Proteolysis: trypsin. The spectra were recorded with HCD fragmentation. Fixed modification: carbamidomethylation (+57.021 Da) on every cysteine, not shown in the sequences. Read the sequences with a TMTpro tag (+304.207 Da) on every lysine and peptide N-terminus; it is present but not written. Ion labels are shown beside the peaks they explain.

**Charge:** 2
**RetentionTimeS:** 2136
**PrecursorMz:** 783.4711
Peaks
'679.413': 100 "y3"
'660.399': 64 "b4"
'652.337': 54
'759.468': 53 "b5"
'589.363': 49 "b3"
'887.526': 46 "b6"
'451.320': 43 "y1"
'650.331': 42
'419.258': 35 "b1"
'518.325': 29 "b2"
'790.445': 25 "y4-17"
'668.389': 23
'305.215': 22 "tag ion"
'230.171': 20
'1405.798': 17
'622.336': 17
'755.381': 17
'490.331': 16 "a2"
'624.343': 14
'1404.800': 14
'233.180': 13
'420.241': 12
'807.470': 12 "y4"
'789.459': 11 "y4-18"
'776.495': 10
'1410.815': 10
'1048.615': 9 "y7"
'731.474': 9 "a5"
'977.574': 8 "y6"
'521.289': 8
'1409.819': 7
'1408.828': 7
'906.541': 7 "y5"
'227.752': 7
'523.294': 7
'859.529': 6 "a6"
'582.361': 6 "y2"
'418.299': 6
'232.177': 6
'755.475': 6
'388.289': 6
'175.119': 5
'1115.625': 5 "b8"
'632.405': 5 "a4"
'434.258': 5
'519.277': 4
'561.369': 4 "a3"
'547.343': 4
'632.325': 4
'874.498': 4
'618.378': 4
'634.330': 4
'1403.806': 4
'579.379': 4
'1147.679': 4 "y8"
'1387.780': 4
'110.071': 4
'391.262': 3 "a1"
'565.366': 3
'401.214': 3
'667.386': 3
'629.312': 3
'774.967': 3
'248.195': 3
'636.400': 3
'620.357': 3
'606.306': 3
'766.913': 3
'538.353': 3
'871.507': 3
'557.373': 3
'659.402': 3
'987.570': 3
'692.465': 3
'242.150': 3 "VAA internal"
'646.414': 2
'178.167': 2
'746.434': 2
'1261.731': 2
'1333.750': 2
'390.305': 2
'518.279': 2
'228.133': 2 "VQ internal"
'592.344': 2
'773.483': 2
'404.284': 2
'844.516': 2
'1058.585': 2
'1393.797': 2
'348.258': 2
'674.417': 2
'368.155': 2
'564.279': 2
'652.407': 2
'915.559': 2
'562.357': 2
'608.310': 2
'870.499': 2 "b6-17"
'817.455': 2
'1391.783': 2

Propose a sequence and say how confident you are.
NVAAVQPMK (very strong, 99%)

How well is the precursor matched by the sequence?
Calculation gives m/z 783.4701, hence an error of +1.3 ppm.

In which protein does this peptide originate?
Ribosome quality control complex subunit NEMF (NEMF, O60524), residues 861 to 869.

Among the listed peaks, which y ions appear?
y1, y2, y3, y4, y5, y6, y7 and y8.

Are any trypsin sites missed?
Count: 0.